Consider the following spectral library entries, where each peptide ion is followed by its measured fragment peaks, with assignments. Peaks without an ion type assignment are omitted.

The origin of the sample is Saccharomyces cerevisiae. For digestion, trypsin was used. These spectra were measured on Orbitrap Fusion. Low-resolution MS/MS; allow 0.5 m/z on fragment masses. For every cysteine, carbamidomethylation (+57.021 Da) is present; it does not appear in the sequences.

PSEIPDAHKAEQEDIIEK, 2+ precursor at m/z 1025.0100
-----
296.14 = 9 = b3-H2O
314.15 = 15 = b3
389.22 = 19 = y3
399.26 = 22 = a4
427.27 = 33 = b4
502.36 = 34 = y4
617.36 = 12 = y5
639.25 = 26 = b6
682.53 = 10 = a7
706.16 = 25 = y12++
710.44 = 17 = b7
812.15 = 96 = y14++
847.60 = 41 = b8
874.39 = 43 = y7
952.37 = 100 = b17++
975.63 = 80 = b9
1074.62 = 47 = y9
1075.62 = 27 = y9 isotope
1175.61 = 18 = b11
1176.67 = 13 = b11 isotope
1202.67 = 27 = y10
1203.69 = 19 = y10 isotope
1339.75 = 26 = y11
1340.81 = 24 = y11 isotope
1410.81 = 49 = y12
1411.75 = 33 = y12 isotope
1432.75 = 12 = b13
1433.76 = 10 = b13 isotope
1547.82 = 31 = b14
1548.82 = 31 = b14 isotope
1606.00 = 10 = y14-NH3
1622.90 = 78 = y14
1623.93 = 67 = y14 isotope
1660.80 = 18 = b15
1661.91 = 20 = b15 isotope
-----
Confidence: near certain, 99%